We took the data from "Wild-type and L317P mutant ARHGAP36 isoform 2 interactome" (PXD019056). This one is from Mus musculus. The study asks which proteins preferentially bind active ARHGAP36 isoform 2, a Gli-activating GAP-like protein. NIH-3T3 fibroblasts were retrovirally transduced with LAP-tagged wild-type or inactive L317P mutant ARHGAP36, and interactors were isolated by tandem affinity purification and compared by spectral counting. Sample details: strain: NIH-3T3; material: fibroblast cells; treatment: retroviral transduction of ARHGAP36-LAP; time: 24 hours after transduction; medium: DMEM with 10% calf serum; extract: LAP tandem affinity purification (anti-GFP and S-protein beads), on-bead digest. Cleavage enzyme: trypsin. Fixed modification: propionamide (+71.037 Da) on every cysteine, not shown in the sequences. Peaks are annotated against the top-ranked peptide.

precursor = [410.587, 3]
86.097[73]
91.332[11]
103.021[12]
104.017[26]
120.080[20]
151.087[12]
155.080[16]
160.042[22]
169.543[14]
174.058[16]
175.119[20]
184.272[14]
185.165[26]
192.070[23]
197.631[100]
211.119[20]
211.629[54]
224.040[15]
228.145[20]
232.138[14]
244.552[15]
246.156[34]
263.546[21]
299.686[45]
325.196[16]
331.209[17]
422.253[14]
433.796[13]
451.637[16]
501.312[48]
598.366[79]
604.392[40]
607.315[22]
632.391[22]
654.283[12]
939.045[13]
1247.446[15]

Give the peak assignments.
175.12 y1 +R, 232.14 y2 +G, 331.21 y3 +V, 501.31 y5 +GL, 598.37 y6 +P, 299.69 y6++, 228.15 b2 +AR, 325.20 b3 +P, 422.25 b4 +P, 211.63 b4++, 632.39 b6 +PL, 211.12 b2-NH3, 604.39 a6, 155.08 int(PG), 86.10 L/I immonium

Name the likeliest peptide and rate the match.
ARPPPLPGLVGR, probability 99%

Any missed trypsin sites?
No missed sites.

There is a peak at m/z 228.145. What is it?
m/z: 228.145 | Ion: b2 | Description: the first 2 residues (AR), charge 1+

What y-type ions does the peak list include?
y1, y2, y3, y5 and y6.

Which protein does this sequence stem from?
Taurine up-regulated 1 protein (Tug1, A0A6I8MX38), residues 2 to 13.